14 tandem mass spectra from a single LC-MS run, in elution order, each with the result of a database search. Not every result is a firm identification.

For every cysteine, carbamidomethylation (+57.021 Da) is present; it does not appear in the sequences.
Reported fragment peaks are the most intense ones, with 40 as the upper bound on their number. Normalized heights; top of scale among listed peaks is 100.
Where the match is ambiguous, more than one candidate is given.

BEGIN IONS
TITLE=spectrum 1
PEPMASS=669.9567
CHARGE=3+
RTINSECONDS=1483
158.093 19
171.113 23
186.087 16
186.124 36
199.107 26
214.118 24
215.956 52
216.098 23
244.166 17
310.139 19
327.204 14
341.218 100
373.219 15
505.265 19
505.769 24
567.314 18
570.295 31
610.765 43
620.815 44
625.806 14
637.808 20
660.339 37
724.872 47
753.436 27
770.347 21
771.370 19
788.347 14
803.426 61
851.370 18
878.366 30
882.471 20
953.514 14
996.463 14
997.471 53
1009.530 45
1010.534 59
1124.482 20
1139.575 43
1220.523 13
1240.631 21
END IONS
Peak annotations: 158.09: y1-NH3; 216.10: b2; 373.22: y3; 610.77: y12^2+; 788.35: b8; 878.37: y8; 1220.52: y12
Putative IDs: {"SQEATEAAPSSAGDM[Oxidation]ADTPR": 0.60}

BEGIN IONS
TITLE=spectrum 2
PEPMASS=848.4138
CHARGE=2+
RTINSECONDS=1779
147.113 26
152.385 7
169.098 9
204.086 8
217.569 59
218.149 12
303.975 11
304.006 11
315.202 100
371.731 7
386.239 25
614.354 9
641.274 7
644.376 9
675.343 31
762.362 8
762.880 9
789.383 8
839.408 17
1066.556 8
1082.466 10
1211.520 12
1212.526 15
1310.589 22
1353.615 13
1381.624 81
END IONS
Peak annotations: 147.11: y1; 169.10: int(AP); 218.15: y2; 315.20: y3; 386.24: y4; 614.35: y6; 762.36: y14^2+; 789.38: y15-NH3^2+; 839.41: p-H2O^2+; 1082.47: b10; 1211.52: b11; 1212.53: b11 13C; 1310.59: b12; 1381.62: b13
Putative IDs: {"TASFSESRTDEVAPAK": 0.90}
Monoisotopic mass: 1694.8111 Da | Backbone bonds with an ion: 7 of 15

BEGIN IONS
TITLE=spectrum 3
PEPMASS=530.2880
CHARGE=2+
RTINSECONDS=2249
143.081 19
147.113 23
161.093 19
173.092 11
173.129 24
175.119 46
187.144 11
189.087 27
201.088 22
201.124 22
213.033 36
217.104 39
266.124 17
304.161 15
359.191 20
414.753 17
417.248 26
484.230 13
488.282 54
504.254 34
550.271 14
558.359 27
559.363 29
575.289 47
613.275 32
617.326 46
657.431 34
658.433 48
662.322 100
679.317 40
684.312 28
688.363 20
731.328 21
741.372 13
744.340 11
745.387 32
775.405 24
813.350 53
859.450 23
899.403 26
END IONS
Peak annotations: 173.13: a2; 175.12: y1; 201.12: b2; 304.16: y2; 859.45: y7
Putative IDs: {"TVEEVVVER": 0.90}
Monoisotopic mass: 1058.5608 Da | Backbone bonds with an ion: 3 of 8
Probably mixed in: HQAFEAELSANQSR [z=3] - 266.12: b2; 484.23: b4; 504.25: y4; 575.29: y5; 613.28: b5; 662.32: y6; 684.31: b6; 775.41: y7; 813.35: b7

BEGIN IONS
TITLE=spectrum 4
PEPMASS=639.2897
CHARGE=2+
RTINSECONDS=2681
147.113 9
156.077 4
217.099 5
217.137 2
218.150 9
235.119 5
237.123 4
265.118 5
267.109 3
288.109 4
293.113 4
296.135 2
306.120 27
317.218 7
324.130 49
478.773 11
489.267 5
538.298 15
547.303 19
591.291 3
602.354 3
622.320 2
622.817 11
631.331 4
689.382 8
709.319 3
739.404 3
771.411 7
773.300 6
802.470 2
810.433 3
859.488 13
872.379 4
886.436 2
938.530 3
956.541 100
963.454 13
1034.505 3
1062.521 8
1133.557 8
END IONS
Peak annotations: 147.11: y1; 265.12: a2; 293.11: b2; 709.32: y7-CH4SO; 773.30: y7; 872.38: y8
Putative IDs: {"EYLVGDYSM[Oxidation]GK": 0.90}
Monoisotopic mass: 1276.5646 Da | Backbone bonds with an ion: 4 of 10

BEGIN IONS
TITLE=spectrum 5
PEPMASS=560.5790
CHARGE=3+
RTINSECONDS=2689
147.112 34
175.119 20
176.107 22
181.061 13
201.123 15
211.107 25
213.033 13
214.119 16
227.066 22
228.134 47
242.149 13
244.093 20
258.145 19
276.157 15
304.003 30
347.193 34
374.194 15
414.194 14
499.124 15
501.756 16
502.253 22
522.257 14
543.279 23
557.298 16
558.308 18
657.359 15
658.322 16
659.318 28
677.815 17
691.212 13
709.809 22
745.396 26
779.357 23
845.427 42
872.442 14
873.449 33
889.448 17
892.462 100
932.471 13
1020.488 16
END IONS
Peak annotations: 147.11: y1; 227.07: b2-H2O; 522.26: y4; 709.81: y12-NH3^2+; 779.36: y7
Putative IDs: {"EDQYDHLDAADM[Oxidation]LK": 0.60}

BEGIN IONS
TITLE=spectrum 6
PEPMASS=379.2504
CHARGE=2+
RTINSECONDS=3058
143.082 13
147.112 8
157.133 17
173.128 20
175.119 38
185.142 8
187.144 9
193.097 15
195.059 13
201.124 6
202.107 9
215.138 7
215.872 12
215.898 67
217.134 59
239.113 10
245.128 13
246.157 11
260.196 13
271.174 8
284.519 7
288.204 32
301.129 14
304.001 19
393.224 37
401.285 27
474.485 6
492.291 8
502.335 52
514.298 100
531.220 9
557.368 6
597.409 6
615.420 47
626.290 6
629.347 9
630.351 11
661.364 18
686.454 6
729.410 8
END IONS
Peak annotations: 143.08: b2; 175.12: y1; 271.17: y2-NH3; 288.20: y2; 401.29: y3; 502.34: y4; 597.41: y5-H2O; 615.42: y5; 686.45: y6
Putative IDs: {"AALTIIR": 0.50, "AAITILR": 0.50}
The I/L forms fit the peaks equally well.

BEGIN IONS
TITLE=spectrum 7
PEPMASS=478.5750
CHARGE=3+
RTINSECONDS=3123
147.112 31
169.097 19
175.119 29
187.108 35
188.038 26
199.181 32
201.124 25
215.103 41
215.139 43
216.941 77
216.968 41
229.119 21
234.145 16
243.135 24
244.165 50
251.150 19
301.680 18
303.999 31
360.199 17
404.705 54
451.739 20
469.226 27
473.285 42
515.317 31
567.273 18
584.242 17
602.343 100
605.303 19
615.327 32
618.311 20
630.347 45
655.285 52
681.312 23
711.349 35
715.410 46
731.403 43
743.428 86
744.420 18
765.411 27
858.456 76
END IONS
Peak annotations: 147.11: y1; 201.12: y4-NH3^2+; 234.15: y2; 301.68: y6^2+; 451.74: y8^2+; 602.34: y6; 605.30: b6-CH4SO; 615.33: y11^2+; 765.41: y7
Putative IDs: {"GM[Oxidation]DLVHYPSLASK": 0.99}
Monoisotopic mass: 1432.7021 Da | Backbone bonds with an ion: 6 of 12
Probably mixed in: VDLDISAPK [z=2] - 215.10: b2; 244.17: y2; 515.32: y5; 630.35: y6; 743.43: y7; 858.46: y8

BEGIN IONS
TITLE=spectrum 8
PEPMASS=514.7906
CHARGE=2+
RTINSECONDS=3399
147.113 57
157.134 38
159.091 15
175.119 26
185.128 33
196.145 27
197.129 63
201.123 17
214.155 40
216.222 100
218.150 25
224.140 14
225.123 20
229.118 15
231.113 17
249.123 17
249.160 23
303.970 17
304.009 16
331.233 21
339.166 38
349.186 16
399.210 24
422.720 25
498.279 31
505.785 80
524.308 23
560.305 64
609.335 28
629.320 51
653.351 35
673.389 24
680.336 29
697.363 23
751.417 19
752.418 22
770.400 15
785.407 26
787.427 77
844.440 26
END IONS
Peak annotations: 147.11: y1; 157.13: int(LA-CO); 185.13: int(LA); 201.12: y2-NH3; 214.16: a2; 218.15: y2; 224.14: b2-H2O; 225.12: b2-NH3; 229.12: int(DL); 331.23: y3; 339.17: b3-NH3; 505.79: p-H2O^2+; 560.31: y5; 673.39: y6; 680.34: b6-H2O; 770.40: y7-NH3; 787.43: y7
Putative IDs: {"QINLNDLAK": 0.99}
Monoisotopic mass: 1027.5662 Da | Backbone bonds with an ion: 6 of 8

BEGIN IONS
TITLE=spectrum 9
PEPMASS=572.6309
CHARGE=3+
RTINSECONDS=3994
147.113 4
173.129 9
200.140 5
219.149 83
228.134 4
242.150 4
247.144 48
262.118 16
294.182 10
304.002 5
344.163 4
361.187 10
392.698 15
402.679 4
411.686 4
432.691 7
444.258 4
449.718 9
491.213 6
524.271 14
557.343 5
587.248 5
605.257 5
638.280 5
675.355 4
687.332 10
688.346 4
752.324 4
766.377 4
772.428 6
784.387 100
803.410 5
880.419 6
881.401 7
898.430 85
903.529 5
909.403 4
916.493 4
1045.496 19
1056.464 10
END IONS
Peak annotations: 242.15: b2; 444.26: y4; 557.34: y5; 772.43: y8
Putative IDs: {"IQCSLQDVGSALATPR": 0.90}
Monoisotopic mass: 1714.8672 Da | Backbone bonds with an ion: 4 of 15
Probably mixed in: VFNPYTEFK [z=2] - 147.11: y1; 247.14: b2; 294.18: y2; 361.19: b3; 524.27: y4; 687.33: y5; 784.39: y6; 898.43: y7; 1045.50: y8

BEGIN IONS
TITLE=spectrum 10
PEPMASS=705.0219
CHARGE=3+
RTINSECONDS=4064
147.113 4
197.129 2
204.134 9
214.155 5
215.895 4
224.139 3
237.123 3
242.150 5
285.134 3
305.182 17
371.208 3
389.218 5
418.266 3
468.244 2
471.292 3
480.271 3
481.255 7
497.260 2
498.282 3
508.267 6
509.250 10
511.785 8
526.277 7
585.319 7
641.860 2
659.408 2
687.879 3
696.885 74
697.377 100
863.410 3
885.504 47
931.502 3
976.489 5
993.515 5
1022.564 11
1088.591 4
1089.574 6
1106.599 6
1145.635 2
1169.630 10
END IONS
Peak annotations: 371.21: y4-NH3; 863.41: b16^2+
Putative IDs: {"ALEAEAAGLREQLDEEAAAR": 0.60}
Probably mixed in: QLFHPEQLITGK [z=2] - 147.11: y1; 204.13: y2; 242.15: b2; 305.18: y3; 389.22: b3; 418.27: y4; 526.28: b4; 659.41: y6; 885.50: y8; 993.52: b8; 1022.56: y9; 1106.60: b9; 1169.63: y10

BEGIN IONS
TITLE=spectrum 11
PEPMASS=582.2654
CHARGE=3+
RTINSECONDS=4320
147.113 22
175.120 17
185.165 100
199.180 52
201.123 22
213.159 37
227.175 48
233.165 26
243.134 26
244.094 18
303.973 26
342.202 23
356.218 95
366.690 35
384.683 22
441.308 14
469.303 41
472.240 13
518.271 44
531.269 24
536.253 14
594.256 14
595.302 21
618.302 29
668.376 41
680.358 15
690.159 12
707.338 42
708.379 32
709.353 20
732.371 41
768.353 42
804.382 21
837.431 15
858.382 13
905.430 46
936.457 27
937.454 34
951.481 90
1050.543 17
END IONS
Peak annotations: 147.11: y1; 384.68: y6^2+; 707.34: y12^2+; 768.35: y6; 858.38: b8-H2O
Putative IDs: {"ESDPFRGSTPDDFFK": 0.60}

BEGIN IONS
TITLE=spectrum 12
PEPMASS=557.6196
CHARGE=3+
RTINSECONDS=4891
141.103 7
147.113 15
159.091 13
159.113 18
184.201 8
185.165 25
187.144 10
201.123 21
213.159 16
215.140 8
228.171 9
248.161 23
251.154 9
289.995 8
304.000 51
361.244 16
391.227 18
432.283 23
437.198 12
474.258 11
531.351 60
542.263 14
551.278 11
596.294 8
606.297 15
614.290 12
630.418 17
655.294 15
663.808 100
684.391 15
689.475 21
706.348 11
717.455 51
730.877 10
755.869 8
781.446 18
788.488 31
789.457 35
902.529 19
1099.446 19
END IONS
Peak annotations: 147.11: y1; 251.15: b2; 391.23: y7^2+; 474.26: y4; 596.29: b5-H2O; 614.29: b5; 684.39: y6; 781.45: y7
Putative IDs: {"HLDTFFEPPLPTEK": 0.90}
Monoisotopic mass: 1669.8352 Da | Backbone bonds with an ion: 6 of 13

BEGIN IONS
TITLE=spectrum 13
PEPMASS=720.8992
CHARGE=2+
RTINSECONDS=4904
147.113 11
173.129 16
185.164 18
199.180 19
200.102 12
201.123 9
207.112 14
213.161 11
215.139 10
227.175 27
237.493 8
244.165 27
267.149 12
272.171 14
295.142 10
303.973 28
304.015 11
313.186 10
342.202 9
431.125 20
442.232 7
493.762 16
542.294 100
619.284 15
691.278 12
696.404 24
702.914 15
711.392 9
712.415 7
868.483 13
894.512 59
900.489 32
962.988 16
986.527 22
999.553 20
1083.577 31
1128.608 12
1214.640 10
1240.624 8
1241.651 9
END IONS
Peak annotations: 200.10: b2; 313.19: b3; 442.23: b4; 696.40: y6; 900.49: y8; 999.55: y9; 1128.61: y10
Putative IDs: {"AQLEVGFPPVVER": 0.90}
Monoisotopic mass: 1439.7773 Da | Backbone bonds with an ion: 5 of 12

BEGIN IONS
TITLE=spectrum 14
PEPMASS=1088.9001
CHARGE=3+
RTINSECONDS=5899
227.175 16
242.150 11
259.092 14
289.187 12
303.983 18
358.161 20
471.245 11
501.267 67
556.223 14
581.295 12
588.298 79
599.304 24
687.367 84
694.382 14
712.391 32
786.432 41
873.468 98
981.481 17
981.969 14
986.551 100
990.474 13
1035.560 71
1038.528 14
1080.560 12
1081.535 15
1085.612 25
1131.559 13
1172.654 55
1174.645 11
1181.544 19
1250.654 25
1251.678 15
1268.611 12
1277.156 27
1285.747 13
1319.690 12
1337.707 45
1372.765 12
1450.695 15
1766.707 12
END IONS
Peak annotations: 242.15: int(LQ); 259.09: b2; 289.19: y3; 358.16: b3; 471.25: b4; 501.27: y5; 556.22: int(PEEAE); 581.30: b5-H2O; 588.30: y6; 599.30: b5; 687.37: y7; 694.38: b6-H2O; 712.39: b6; 786.43: y8; 873.47: y9; 981.48: b18-H2O^2+; 981.97: b18-NH3^2+; 986.55: y10; 990.47: b18^2+; 1080.56: b9; 1081.54: b20-H2O^2+; 1085.61: y11; 1131.56: b21-NH3^2+; 1172.65: y12; 1277.16: y25^2+; 1285.75: y13; 1319.69: b12-H2O; 1337.71: b12; 1372.77: y14
Putative IDs: {"EEVLQIPDRGLSPEEAESLSVLSVVSPDAAK": 0.99}
Monoisotopic mass: 3263.6773 Da | Backbone bonds with an ion: 18 of 30

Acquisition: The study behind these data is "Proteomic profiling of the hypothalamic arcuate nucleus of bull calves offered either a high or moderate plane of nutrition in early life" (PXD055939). The analysed material came from Bos taurus. Sample details: material: hypothalamic arcuate nucleus. Proteins were subjected to digestion with trypsin. Mass spectrometer Q Exactive HF, fragmentation HCD.